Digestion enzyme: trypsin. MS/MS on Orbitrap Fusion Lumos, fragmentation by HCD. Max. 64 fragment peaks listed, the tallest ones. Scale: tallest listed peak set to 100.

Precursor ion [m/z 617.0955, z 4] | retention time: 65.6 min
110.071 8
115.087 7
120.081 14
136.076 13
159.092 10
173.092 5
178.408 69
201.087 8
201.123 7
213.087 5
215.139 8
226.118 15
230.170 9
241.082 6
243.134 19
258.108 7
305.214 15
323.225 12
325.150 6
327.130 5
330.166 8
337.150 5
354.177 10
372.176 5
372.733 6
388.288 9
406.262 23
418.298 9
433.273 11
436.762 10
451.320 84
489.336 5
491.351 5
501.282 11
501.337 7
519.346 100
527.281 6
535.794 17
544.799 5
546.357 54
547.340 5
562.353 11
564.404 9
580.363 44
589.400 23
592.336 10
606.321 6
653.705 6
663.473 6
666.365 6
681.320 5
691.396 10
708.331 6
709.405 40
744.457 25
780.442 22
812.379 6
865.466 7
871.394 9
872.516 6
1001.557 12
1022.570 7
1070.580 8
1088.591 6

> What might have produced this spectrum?
[+304.2071]-TLPQQESLEIELAEEK[+304.2071] (prob. 99%)

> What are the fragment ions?
173.092 (AE-CO internal) | 201.087 (AE internal) | 201.123 (SL internal) | 215.139 (LE-CO internal) | 226.118 (PQ internal) | 243.134 (LE internal) | 258.108 (QE internal) | 305.214 (intact tag) | 330.166 (ESL internal) | 354.177 (PQQ internal) | 372.176 (EIE internal) | 406.262 (b1) | 451.320 (y1) | 491.351 (a2) | 501.337 (b2-H2O) | 519.346 (b2) | 562.353 (y2-H2O) | 580.363 (y2) | 691.396 (y3-H2O) | 709.405 (y3) | 744.457 (b4) | 780.442 (y4) | 872.516 (b5) | 1001.557 (b6) | 1022.570 (y6) | 1070.580 (b7-H2O) | 1088.591 (b7)

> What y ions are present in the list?
y1, y2, y3, y4 and y6.